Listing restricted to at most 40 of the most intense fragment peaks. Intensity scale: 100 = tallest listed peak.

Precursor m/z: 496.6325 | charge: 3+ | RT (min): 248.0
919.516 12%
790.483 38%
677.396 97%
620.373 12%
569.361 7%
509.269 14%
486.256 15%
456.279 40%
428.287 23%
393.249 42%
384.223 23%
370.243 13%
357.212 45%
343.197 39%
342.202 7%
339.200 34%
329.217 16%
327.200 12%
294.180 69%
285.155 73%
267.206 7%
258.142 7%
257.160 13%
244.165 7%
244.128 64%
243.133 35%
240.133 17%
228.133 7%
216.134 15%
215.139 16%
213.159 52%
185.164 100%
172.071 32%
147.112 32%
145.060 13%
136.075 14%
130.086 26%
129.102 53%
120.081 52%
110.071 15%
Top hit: VISGVLQ[Deamidated]LGNIVFK
Probability: 98%
Also possible: none
Elemental formula: C70H118N16O19; Calculated monoisotopic mass: 1486.8759 Da; Share of listed intensity explained: 88%; Measured neutral mass: 1486.876 Da; Order taken from the database: V1-I2, S3-G4, N10-I11
Peak identities:
y1	147.112
y2	294.180
y3	393.249
y5	620.373
y6	677.396
y6++	339.200
y7	790.483
y8	919.516
b2	213.159
b4	357.212
b5	456.279
b6	569.361
y1-H2O	129.102
y1-NH3	130.086
a2	185.164
a4	329.217
a5	428.287
SG internal	145.060
GN internal	172.071
LQ[Deamidated]-CO internal	215.139
NI internal	228.133
ISG-H2O internal	240.133
LQ[Deamidated] internal	243.133
SGV internal	244.128
ISG internal	258.142
LGN internal	285.155
NIV internal	327.200
VLQ[Deamidated] internal	342.202
GNIV internal	384.223
F immonium	120.081

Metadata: The sample is from Homo sapiens. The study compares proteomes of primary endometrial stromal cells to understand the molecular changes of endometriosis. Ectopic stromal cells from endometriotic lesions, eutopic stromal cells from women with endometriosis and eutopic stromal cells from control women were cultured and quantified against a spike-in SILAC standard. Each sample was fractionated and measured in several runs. Digestion was done with trypsin. Fragmentation | HCD.